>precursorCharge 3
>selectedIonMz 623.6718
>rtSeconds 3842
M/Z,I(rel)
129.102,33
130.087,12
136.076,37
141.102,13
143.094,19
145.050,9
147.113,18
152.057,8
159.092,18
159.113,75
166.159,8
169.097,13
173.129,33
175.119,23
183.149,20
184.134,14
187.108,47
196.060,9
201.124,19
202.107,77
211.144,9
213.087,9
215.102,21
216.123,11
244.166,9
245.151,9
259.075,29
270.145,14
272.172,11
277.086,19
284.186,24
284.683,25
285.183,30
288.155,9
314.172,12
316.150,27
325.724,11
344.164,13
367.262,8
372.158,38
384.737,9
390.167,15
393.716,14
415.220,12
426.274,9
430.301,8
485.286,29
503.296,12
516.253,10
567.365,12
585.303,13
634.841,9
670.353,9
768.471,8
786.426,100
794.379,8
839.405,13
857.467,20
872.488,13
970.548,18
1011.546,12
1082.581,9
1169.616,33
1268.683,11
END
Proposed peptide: SVTVDVVSATDEHVGLLK 90%
Molecular formula: C81H137N21O29
Calculated mass: 1867.9891 Da
Precursor error: +2.4 ppm
Share of listed intensity explained: 28%
Bonds covered: 8 of 17
Protein match: Uncharacterized protein (Esi_0430_0005, D8LN90)
Position in protein: 672-689
Fragment matches:
147.11: y1
430.30: y4
1011.55: y9
1082.58: y10
1169.62: y11
1268.68: y12
634.84: y12^2+
187.11: b2
288.16: b3
129.10: y1-H2O
130.09: y1-NH3
169.10: b2-H2O
270.15: b3-H2O
159.11: a2
314.17: VDV internal
316.15: TVD internal
415.22: VTVD internal
Likely interfering peptide: EM[+15.9949]LAPWGLASR (2+), giving y1 175.12, b2 277.09, b3 390.17, y5 503.30, y7 786.43, y8 857.47, y9 970.55

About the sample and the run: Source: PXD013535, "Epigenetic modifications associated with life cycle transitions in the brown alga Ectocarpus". The sample analysed here came from Ectocarpus siliculosus. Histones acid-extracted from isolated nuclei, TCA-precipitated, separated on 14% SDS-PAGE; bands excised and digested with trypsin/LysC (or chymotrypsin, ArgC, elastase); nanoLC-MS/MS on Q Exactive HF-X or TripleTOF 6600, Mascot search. Recorded for this sample: strain: Ec32; material: histones from isolated nuclei; extract: acid-extracted histones, SDS-PAGE gel band, protease digest. The digestion used trypsin. MS instrument: Q Exactive HF-X | fragmentation: HCD.